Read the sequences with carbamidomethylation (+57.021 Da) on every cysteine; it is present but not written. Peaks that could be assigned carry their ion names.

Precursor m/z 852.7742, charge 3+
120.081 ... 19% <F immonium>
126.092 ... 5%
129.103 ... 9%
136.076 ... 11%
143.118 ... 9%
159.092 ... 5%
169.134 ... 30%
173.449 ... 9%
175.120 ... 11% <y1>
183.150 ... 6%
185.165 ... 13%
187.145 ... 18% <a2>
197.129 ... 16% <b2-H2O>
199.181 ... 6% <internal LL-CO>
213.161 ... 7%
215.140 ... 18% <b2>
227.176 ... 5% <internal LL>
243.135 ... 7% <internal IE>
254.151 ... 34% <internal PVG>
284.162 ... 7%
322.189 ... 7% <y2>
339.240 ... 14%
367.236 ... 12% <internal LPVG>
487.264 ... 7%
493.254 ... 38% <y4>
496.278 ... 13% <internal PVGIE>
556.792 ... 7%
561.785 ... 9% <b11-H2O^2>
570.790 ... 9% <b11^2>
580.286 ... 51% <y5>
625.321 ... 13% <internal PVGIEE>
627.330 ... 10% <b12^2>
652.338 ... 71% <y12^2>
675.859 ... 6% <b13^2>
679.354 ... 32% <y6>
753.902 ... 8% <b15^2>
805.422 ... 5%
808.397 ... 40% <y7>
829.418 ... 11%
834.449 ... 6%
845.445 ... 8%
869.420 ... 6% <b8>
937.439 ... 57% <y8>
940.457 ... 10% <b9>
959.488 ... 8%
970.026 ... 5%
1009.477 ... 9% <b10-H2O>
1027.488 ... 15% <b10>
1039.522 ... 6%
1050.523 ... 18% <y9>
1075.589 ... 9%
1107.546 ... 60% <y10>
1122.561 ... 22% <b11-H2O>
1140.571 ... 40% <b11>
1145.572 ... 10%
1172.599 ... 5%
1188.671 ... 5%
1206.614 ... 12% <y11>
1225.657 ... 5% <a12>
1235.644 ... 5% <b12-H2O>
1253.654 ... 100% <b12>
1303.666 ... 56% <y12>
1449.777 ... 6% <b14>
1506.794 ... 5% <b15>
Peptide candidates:
#1 TLFSPDHAASLLPVGIEEVSGNFR [0.99]
Elemental formula: C115H178N30O36 | Theoretical neutral mass: 2555.3020 Da | Error: -0.5 ppm | Explained intensity: 80% | Cleavages seen: 16 of 23 | Precursor neutral mass: 2555.301 Da

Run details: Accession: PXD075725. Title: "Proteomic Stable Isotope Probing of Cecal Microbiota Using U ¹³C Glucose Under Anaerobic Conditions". Sample conditions: organism: mouse cecal microbiota; treatment: 100% U-13C glucose labelling; medium: deoxygenated M9 medium with 0.3 g/L sodium thioglycolate; setting: anaerobic incubation. The peptides result from digestion with trypsin. Spectra were recorded on Orbitrap Fusion Lumos using HCD fragmentation.